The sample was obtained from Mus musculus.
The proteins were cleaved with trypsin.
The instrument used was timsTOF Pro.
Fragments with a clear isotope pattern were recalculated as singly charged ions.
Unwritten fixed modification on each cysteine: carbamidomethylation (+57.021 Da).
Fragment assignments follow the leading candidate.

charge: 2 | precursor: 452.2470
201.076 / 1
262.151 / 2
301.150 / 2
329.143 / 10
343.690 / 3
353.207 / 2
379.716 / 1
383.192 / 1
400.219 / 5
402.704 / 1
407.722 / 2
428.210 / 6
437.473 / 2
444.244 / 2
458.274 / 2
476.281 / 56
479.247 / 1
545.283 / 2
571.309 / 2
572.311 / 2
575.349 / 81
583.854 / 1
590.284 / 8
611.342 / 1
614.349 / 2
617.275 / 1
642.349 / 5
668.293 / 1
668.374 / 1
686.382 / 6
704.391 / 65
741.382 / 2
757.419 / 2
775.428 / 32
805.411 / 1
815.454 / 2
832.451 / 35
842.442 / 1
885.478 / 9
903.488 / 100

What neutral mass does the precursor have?
Applying (m/z − 1.00728) × 2 yields 902.479 Da.

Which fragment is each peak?
y2 +SR 262.15
y3 +K[hydroxyisobutyryl] 476.28
y4 +V 575.35
y5 +E 704.39
y6 +A 775.43
y7 +G 832.45
b4 329.14
b5 +V 428.21
b6 +K[hydroxyisobutyryl] 642.35
y3-H2O 458.27
y5-H2O 686.38
y5-H2O++ 343.69
y6-H2O 757.42
y7-H2O++ 407.72
a4 301.15
a5 400.22
a6 614.35
precursor 903.49

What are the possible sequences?
1) AGAEVK[hydroxyisobutyryl]SR (strong, 90%)

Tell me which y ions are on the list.
y2, y3, y4, y5, y6 and y7.

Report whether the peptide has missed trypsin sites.
None.